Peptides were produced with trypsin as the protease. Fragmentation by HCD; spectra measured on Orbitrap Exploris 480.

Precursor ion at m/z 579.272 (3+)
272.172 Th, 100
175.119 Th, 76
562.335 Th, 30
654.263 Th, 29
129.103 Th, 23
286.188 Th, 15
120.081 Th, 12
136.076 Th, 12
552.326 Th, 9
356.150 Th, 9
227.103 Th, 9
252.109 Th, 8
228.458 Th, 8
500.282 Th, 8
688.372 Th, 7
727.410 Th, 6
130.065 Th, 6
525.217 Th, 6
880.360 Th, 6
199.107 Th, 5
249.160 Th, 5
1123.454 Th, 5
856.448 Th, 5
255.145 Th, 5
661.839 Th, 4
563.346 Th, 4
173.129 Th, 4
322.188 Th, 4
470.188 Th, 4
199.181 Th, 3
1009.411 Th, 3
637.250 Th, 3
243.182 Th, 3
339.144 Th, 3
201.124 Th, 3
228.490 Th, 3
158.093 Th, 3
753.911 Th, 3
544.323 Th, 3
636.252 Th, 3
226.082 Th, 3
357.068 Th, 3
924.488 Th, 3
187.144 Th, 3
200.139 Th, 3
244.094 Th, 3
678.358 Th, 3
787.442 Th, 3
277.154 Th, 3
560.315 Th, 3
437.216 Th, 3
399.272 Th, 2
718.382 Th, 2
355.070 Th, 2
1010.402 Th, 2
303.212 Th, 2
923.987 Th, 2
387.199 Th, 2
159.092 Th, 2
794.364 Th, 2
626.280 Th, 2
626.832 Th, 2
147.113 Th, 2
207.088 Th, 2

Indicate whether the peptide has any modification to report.
No, none.

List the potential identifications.
HNSWEPEENILDPR
Match probability: 99%

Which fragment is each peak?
{"158.093": "y1-NH3+", "159.092": "imm. W", "175.119": "y1+", "199.107": "EP-CO internal", "226.082": "EN-H2O internal", "227.103": "EP internal", "244.094": "EN internal", "252.109": "b2+", "255.145": "y2-NH3+", "272.172": "y2+", "339.144": "b3+", "387.199": "y3+", "470.188": "PEEN internal", "500.282": "y4+", "525.217": "b4+", "636.252": "b5-H2O+", "654.263": "b5+", "727.410": "y6+", "856.448": "y7+", "880.360": "b7+", "1009.411": "b8+", "1123.454": "b9+"}

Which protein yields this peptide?
Chromobox protein homolog 2 (CBX2, Q14781), residues 40 to 53.

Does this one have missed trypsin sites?
Count: 0.

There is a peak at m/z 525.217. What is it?
Assignment for m/z 525.217: b4+, i.e. the first 4 residues (HNSW), charge 1+.

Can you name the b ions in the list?
b2, b3, b4, b5, b7, b8 and b9.